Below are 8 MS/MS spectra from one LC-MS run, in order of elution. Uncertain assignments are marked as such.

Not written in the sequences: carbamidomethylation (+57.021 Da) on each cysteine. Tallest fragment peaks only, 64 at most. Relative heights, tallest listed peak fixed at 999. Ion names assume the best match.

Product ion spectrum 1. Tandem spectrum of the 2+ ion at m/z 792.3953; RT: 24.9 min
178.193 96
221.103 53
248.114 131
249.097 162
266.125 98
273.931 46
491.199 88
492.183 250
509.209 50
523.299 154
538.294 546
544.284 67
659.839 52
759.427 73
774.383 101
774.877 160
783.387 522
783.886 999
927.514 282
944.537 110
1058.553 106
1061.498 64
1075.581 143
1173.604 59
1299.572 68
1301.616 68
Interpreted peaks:
523.299: y5
944.537: y9
1075.581: y10 +M
538.294: y10++
659.839: y12++ +QD
266.125: b2 +QH
509.209: b4 +QD
1061.498: b9
759.427: y7-NH3
927.514: y9-NH3
1058.553: y10-NH3
248.114: b2-H2O
249.097: b2-NH3
491.199: b4-H2O
492.183: b4-NH3
783.387: p-H2O++
783.886: p-NH3++
Ranking:
* QHQDMPAPRPPGPR (90%)

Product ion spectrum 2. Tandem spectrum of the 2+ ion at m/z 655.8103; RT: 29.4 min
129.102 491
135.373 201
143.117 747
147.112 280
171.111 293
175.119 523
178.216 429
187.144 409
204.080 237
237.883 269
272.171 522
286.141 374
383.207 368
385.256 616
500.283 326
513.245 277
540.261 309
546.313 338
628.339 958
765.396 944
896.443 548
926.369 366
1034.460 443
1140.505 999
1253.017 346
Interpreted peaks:
175.119: y1 +R
272.171: y2 +P
385.256: y3 +L
500.283: y4 +D
628.339: y5 +Q
765.396: y6 +H
383.207: y6++
896.443: y7 +M
513.245: y8++ +E
1140.505: y9 +D
171.111: b2 +AV
286.141: b3 +D
926.369: b8
143.117: a2
Ranking:
* AVDEMHQDLPR (99%)

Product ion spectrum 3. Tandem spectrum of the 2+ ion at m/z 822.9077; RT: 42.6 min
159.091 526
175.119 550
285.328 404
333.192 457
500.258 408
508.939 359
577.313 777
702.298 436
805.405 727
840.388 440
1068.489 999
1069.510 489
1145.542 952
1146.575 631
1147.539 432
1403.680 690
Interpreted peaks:
175.119: y1 +R
577.313: y5
805.405: y7 +LD
1145.542: y10 +PQD
500.258: b5
840.388: b8 +PQD
1068.489: b10 +LD
Ranking:
* GATNRPQDLDSAIMR (90%)

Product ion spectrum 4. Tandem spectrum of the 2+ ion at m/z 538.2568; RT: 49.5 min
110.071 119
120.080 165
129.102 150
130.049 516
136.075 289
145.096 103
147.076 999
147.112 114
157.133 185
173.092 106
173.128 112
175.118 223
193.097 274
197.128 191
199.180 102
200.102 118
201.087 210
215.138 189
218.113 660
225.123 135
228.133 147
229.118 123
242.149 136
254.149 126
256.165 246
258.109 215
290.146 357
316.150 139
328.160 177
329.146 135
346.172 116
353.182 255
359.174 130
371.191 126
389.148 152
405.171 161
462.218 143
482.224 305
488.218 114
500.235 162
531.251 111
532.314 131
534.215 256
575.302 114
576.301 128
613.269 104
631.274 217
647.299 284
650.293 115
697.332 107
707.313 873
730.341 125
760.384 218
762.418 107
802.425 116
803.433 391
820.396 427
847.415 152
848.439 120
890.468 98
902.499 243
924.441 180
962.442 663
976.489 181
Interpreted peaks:
147.076: y1 +Q
218.113: y2 +A
346.172: y3 +Q
371.191: b3 +ELQ
500.235: b4 +E
631.274: b5 +M
730.341: b6 +V
130.049: y1-NH3
200.102: y2-H2O
201.087: y2-NH3
328.160: y3-H2O
329.146: y3-NH3
225.123: b2-H2O
353.182: b3-H2O
482.224: b4-H2O
613.269: b5-H2O
215.138: a2
359.174: MVQ internal
389.148: QEM internal
488.218: QEMV internal
Ranking:
* ELQEMVQAQ (99%)

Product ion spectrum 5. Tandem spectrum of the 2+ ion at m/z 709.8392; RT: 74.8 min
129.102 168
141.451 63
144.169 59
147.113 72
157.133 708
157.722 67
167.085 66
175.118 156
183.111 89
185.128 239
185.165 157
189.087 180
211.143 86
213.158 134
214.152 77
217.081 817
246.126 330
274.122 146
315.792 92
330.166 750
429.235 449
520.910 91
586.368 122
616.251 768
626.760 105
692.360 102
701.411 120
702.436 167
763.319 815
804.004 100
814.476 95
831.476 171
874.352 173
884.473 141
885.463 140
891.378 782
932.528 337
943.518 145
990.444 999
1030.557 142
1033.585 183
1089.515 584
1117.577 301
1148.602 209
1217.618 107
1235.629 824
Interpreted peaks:
175.118: y1 +R
616.251: y5
763.319: y6 +F
891.378: y7 +Q
990.444: y8 +V
1089.515: y9 +V
217.081: b2 +SE
330.166: b3 +I
429.235: b4 +V
874.352: y7-NH3
189.087: a2
185.165: IV-CO internal
213.158: IV internal
Ranking:
* SEIVVQFPCSD[Dehydrated]R (70%)
* SEIVVQFPCS[Dehydrated]DR (20%)

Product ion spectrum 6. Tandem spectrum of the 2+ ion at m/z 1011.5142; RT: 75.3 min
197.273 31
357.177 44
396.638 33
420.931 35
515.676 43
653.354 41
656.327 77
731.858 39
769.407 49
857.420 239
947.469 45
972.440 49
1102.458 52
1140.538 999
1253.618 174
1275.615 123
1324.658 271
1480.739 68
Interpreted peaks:
857.420: y11
972.440: y12 +N[Deamidated]
1140.538: y14 +PA
1253.618: y15 +L
1324.658: y16 +A
1480.739: y18 +GV
769.407: b8
357.177: EGVA internal
Ranking:
* LLGEEGVALPAN[Deamidated]GAGGPGGASAR (90%)

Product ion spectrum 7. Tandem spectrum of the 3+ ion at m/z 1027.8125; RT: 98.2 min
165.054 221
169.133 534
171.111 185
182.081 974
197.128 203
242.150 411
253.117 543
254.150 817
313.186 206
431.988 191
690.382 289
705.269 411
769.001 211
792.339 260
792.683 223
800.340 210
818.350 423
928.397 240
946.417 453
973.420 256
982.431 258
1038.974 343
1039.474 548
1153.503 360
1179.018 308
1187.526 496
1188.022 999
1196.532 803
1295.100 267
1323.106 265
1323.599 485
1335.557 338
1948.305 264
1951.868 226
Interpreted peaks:
182.081: y1 +Y
253.117: y2 +A
690.382: y7
705.269: b6
818.350: b7 +I
946.417: b8 +Q
1335.557: b11 +CTK
1196.532: b22++
1323.106: b25++ +PVG
800.340: b7-H2O
928.397: b8-H2O
973.420: b18-NH3++
1187.526: b22-H2O++
1188.022: b22-NH3++
169.133: PV-CO internal
171.111: GL internal
197.128: PV internal
242.150: IQ internal
254.150: PVG internal
313.186: GLAA internal
1323.599: b25++ iso1
Ranking:
* ESGYMHIQCTKPDTVGSALNDSPVGLAAY (90%)

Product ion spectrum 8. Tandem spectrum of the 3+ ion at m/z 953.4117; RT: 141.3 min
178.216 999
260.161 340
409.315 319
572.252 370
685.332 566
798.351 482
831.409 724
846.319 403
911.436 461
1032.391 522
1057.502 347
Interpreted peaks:
260.161: y2 +IQ
831.409: y8
1057.502: y10 +PE
846.319: b7
1032.391: b9 +GE
572.252: PMGTAN internal
Ranking:
* VDSDDQWGEYSCVFLPEPMGTANIQ (60%)

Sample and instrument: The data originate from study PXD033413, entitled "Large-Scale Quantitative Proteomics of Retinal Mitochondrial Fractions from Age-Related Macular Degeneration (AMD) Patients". Origin (species): Homo sapiens. The sample: material: retinal pigment epithelium, organelle-enriched fraction; clinical group: early AMD (Minnesota Grading System stage 2). The digesting enzyme was trypsin. Spectrometer: Orbitrap Fusion Lumos.